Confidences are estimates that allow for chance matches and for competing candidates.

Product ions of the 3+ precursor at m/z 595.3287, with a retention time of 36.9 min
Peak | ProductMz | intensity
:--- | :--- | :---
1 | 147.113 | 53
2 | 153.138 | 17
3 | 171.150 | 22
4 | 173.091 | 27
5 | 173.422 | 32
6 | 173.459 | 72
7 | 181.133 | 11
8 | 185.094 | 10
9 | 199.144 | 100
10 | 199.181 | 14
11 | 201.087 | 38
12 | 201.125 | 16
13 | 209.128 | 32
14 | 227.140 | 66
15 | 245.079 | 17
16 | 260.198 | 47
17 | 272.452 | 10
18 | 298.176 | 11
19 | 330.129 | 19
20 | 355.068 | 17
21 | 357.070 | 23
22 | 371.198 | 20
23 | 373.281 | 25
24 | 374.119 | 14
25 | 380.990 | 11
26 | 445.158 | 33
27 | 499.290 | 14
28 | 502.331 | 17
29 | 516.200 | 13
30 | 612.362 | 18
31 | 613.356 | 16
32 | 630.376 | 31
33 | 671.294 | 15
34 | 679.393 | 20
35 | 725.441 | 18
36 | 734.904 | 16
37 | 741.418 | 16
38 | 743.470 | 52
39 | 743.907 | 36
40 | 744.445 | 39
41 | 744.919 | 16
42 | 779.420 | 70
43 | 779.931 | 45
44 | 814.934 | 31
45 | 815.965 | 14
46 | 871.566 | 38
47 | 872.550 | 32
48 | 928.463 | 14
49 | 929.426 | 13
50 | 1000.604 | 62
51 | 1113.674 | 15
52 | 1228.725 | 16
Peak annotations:
y1: 147.11
y2: 260.20
y3: 373.28
y4: 502.33
y5: 630.38
y6: 743.47
y7: 871.57
y8: 1000.60
y9: 1113.67
y10: 1228.73
y11^2: 679.39
y12^2: 743.91
y13^2: 779.42
y14^2: 814.93
b2: 227.14
b3: 298.18
b6: 671.29
y5-H2O: 612.36
y5-NH3: 613.36
y12-H2O^2: 734.90
b2-H2O: 209.13
a2: 199.14
internal AE-CO: 173.09
internal AE: 201.09
internal ED: 245.08
internal AEE: 330.13
internal EED: 374.12
internal AEED: 445.16
internal EKIQ: 499.29
Rank 1: [Acetyl]-LAAEEDIEKIQELLK
Confidence: very likely, 85%
Could also be: other (long shot, 15%)
Modified residues: acetylation on the N-terminus
Chemical formula: C79H134N18O28
Bonds covered: 14 of 14
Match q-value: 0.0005
Source protein: Cell division protein FtsZ (ftsZ, D5RBA6)
Protein's organism: Fusobacterium nucleatum
Precursor neutral mass: 1782.964 Da
Stretches of unproven order: none

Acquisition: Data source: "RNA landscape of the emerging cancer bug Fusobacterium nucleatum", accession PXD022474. The sample was obtained from Fusobacterium nucleatum subsp. nucleatum ATCC 23726. Sample conditions: strain: ATCC 23726. Digested with trypsin. The spectra come from Orbitrap Fusion, and fragmentation was by HCD.